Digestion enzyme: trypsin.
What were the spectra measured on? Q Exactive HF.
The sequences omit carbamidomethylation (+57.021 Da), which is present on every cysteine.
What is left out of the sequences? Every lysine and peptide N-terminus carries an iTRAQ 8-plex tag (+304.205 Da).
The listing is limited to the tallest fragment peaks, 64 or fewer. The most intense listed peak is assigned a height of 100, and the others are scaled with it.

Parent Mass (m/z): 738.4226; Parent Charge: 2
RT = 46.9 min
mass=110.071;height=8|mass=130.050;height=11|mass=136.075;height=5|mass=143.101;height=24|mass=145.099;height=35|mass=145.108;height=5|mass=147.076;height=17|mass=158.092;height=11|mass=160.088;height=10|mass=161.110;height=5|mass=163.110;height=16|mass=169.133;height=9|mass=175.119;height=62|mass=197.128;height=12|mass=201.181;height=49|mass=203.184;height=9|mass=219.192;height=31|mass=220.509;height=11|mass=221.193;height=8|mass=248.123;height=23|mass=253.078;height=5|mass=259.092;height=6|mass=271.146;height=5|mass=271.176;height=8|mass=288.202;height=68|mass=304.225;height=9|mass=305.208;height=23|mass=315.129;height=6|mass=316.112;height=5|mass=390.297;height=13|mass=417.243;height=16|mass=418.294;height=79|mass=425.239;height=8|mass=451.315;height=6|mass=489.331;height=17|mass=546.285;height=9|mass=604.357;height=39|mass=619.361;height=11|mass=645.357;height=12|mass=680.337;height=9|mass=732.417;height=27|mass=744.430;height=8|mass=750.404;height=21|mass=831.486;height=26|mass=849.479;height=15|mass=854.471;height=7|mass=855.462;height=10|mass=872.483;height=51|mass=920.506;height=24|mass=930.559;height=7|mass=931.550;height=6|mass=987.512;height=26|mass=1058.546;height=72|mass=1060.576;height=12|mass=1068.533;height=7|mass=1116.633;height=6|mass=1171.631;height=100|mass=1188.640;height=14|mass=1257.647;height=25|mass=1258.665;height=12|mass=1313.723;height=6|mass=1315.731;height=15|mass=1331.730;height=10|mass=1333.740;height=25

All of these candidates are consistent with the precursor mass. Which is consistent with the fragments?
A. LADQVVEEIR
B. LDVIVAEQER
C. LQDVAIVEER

Option A. b and y ion matches: 16 for A, 3 for B and 5 for C.

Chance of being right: 99%
Marked peaks: 175.119 = y1; 288.202 = y2; 417.243 = y3; 546.285 = y4; 645.357 = y5; 744.430 = y6; 872.483 = y7; 987.512 = y8; 1058.546 = y9; 418.294 = b1; 489.331 = b2; 604.357 = b3; 732.417 = b4; 831.486 = b5; 930.559 = b6; 1188.640 = b8; 158.092 = y1-NH3; 271.176 = y2-NH3; 854.471 = y7-H2O; 855.462 = y7-NH3; 1171.631 = b8-NH3; 390.297 = a1; 259.092 = int(EE); 315.129 = int(ADQ)